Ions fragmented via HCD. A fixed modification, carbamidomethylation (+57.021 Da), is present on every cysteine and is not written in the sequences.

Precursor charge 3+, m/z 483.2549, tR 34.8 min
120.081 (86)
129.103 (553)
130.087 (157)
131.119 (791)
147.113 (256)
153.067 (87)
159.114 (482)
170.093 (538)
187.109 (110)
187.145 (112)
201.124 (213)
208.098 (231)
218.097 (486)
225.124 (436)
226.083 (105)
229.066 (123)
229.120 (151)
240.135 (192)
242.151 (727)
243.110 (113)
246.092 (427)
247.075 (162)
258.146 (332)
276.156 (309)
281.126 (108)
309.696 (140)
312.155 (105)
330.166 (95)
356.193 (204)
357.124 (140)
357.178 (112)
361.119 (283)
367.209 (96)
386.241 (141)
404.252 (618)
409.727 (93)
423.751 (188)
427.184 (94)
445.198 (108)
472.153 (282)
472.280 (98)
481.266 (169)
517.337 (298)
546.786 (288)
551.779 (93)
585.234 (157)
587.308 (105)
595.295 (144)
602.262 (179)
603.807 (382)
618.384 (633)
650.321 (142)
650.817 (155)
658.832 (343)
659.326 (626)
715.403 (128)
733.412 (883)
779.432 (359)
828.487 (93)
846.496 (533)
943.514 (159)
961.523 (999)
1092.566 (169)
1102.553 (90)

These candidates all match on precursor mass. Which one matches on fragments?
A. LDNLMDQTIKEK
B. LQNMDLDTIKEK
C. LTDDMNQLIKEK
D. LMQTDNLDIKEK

Best fit: B

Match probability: 0.99
Labelled peaks:
129.10 → y1-H2O
130.09 → y1-NH3
147.11 → y1
201.12 → internal-DL-CO
218.10 → internal-NM-CO
225.12 → b2-NH3
229.12 → internal-DL
242.15 → b2
243.11 → internal-QN
246.09 → internal-NM
247.08 → internal-MD
258.15 → y2-H2O
276.16 → y2
309.70 → y5++
312.16 → internal-LDT-H2O
330.17 → internal-LDT
356.19 → b3
361.12 → internal-NMD
367.21 → y6++
386.24 → y3-H2O
404.25 → y3
423.75 → y7++
445.20 → internal-DLDT
472.28 → internal-TIKE
481.27 → y8++
517.34 → y4
546.79 → y9++
585.23 → b5-NH3
595.30 → y10-NH3++
602.26 → b5
603.81 → y10++
618.38 → y5
658.83 → y11-H2O++
659.33 → y11-NH3++
715.40 → y6-H2O
733.41 → y6
828.49 → y7-H2O
846.50 → y7
943.51 → y8-H2O
961.52 → y8
1092.57 → y9